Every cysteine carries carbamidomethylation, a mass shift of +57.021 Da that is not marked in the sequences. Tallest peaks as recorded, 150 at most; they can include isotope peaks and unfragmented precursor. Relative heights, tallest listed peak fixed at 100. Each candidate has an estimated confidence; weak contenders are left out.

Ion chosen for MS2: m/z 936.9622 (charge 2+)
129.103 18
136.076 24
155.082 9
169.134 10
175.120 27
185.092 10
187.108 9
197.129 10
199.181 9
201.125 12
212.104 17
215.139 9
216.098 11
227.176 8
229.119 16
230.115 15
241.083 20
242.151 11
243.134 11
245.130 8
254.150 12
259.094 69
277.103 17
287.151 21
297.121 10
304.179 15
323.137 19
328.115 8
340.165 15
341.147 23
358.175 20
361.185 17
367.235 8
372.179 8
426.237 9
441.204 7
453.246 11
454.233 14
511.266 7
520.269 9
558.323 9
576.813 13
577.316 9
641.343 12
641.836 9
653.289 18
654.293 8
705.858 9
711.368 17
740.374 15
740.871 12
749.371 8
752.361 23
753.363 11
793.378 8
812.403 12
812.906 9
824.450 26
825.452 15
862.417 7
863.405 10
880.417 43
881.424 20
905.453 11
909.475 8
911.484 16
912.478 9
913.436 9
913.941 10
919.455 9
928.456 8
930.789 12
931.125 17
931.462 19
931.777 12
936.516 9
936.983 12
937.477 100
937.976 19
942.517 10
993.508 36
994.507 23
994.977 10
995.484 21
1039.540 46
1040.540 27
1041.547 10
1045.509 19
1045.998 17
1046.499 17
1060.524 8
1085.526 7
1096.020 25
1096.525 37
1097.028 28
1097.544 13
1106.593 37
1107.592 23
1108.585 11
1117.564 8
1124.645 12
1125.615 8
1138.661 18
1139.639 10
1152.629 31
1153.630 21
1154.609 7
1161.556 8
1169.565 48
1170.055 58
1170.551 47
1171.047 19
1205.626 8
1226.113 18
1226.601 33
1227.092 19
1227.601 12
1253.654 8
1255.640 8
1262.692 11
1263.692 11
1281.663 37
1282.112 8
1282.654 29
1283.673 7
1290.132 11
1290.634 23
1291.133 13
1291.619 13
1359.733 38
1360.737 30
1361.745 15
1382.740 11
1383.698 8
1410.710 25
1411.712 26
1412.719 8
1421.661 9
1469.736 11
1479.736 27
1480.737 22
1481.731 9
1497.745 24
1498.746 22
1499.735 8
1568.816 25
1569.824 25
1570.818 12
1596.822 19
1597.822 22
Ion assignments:
ion	m/z
y2 +EE	277.103
y14^2+	863.405
b2 +FR	304.179
b5 +PFY	711.368
b6 +L	824.450
b7 +S	911.484
b8 +Q	1039.540
b8^2+	520.269
b9 +L	1152.629
b9^2+	576.813
b10 +E	1281.663
b10^2+	641.343
b11 +E	1410.710
b11^2+	705.858
b12 +S	1497.745
b12^2+	749.371
b13 +V	1596.822
y2-H2O	259.094
b2-NH3	287.151
b8-H2O^2+	511.266
b12-H2O	1479.736
b12-H2O^2+	740.374
a13	1568.816
prec-NH3^2+	928.456
internal LEE	372.179
imm. Y	136.076
b9^2+ 13C	577.316
b12-H2O^2+ 13C	740.871
b6 13C	825.452
b8 13C	1040.540
b8 13C2	1041.547
b9 13C	1153.630
b11 13C	1411.712
b11 13C2	1412.719
b12-H2O 13C	1480.737
b12-H2O 13C2	1481.731
b12 13C	1498.746
a13 13C	1569.824
a13 13C2	1570.818
b13 13C	1597.822
Top hit: FRPFYLSQLEESVEE (99%)
Molecular formula: C86H125N19O28
Calculated monoisotopic mass: 1871.8941 Da
Precursor error: +8.4 ppm
Explained intensity: 30%
Bonds covered: 11 of 14
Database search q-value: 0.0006
Source protein: Receptor-interacting serine/threonine-protein kinase 1 (RIPK1, Q13546)
Position in protein: 285-299
Termini: one end was not made by the enzyme

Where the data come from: Sample source (organism): Homo sapiens. Sample details: strain: HEK293T; material: cells; genotype: overexpression of Flag-tagged human RIPK1; treatment: anti-Flag pull-down of Flag-RIPK1; extract: anti-Flag immunoprecipitate, in-gel tryptic digest. The proteins underwent trypsin digestion. Data were collected with HCD fragmentation on Orbitrap Fusion.